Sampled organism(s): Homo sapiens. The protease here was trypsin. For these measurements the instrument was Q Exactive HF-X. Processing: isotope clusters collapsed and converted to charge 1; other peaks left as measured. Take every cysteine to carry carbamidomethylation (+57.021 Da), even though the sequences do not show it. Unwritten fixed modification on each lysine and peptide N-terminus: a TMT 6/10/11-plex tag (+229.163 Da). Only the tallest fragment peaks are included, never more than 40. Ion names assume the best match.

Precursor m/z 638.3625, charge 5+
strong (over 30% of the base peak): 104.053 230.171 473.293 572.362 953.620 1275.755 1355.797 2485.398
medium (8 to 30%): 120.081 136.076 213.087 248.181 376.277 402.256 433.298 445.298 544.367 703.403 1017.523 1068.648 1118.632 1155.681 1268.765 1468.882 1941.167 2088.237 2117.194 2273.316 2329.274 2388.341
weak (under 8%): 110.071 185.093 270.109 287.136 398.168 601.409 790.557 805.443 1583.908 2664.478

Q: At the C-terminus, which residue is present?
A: Lysine (K)

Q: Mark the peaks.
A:
y1 +K: 376.277
y2 +G: 433.298
y3 +K: 790.557
y4 +Y: 953.620
y5 +D: 1068.648
y6 +S: 1155.681
y7 +L: 1268.765
y8 +S: 1355.797
y9 +I: 1468.882
y10 +D: 1583.908
y11 +K: 1941.167
y12 +F: 2088.237
y14 +GQ: 2273.316
y15 +D: 2388.341
y16 +P: 2485.398
b2 +AT: 402.256
b3 +A: 473.293
b4 +V: 572.362
b5 +M: 703.403
a3: 445.298
a4: 544.367
PD-CO internal: 185.093
PD internal: 213.087
PDG internal: 270.109
PDGQ internal: 398.168
imm. M: 104.053
imm. F: 120.081
imm. Y: 136.076
cleaved tag: 230.171

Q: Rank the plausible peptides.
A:
- ATAVMPDGQFKDISLSDYKGK: 0.99

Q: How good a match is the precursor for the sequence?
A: Calc. m/z 638.3627, error -0.3 ppm.

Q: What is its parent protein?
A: Peroxiredoxin-1 (PRDX1, Q06830), residues 17 to 37.

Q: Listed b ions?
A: b2, b3, b4 and b5.